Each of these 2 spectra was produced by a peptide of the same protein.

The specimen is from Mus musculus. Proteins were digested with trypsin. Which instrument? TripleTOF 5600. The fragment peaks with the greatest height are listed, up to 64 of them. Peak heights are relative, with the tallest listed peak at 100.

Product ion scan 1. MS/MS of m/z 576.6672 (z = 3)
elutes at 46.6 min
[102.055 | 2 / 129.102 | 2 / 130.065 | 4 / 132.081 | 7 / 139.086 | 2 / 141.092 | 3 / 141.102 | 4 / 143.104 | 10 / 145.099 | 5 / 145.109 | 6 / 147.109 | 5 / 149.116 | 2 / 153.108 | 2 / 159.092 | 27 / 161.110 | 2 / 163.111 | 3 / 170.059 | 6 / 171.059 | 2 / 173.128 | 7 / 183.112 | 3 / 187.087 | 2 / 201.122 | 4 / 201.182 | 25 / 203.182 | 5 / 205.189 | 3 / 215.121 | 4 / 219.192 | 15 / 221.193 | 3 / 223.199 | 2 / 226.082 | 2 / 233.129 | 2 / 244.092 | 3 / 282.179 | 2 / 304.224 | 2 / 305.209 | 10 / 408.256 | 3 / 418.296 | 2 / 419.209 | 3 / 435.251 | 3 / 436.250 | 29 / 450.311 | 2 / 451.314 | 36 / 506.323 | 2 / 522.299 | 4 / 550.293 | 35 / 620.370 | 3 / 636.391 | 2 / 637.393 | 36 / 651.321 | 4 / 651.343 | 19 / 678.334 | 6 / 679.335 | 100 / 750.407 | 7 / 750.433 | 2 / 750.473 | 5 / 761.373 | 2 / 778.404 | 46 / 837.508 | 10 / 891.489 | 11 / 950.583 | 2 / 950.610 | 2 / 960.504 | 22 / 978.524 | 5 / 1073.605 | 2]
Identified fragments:
451.314	y1
637.393	y2
750.473	y3
837.508	y4
950.583	y5
436.250	b1
550.293	b2
679.335	b3
778.404	b4
891.489	b5
978.524	b6
620.370	y2-NH3
761.373	b4-NH3
960.504	b6-H2O
1073.605	b7-H2O
408.256	a1
522.299	a2
651.343	a3
750.407	a4
173.128	internal IS-CO
183.112	internal IS-H2O
201.122	internal IS
226.082	internal NE-H2O
244.092	internal NE
102.055	imm E
159.092	imm W
305.209	cleaved tag
Proposed sequence: (itraq8)-MNEVISLWK(itraq8) - almost certain, 99%

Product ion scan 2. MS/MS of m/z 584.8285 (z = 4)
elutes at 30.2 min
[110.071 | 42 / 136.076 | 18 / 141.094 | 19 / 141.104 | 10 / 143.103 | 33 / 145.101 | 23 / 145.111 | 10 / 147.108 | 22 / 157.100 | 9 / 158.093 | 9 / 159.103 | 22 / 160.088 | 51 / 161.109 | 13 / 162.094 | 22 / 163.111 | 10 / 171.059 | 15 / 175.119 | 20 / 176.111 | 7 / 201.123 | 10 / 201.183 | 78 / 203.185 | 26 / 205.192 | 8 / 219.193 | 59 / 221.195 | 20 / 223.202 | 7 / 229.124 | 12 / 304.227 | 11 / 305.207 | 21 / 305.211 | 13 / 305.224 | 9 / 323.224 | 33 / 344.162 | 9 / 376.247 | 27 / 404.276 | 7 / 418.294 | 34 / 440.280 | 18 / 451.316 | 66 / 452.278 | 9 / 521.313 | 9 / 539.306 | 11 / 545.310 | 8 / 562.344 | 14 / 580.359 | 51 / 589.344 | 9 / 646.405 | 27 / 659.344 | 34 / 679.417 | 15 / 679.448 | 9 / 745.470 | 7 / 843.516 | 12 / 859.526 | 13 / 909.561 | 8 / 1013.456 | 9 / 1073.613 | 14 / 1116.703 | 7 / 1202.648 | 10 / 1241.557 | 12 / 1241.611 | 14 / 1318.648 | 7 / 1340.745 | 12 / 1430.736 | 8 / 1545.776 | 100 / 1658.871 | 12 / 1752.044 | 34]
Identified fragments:
175.119	y1
159.103	y3²⁺
545.310	y5
589.344	y8²⁺
1340.745	y9
418.294	b1
646.405	b3
745.470	b4
859.526	b5
158.093	y1-NH3
110.071	imm H
136.076	imm Y
305.211	cleaved tag
Proposed sequence: (itraq8)-LIDVNHYAK(itraq8)EEVAAR - highly likely, 90%

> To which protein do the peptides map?
Spectrin alpha chain, non-erythrocytic 1 (Sptan1, P16546).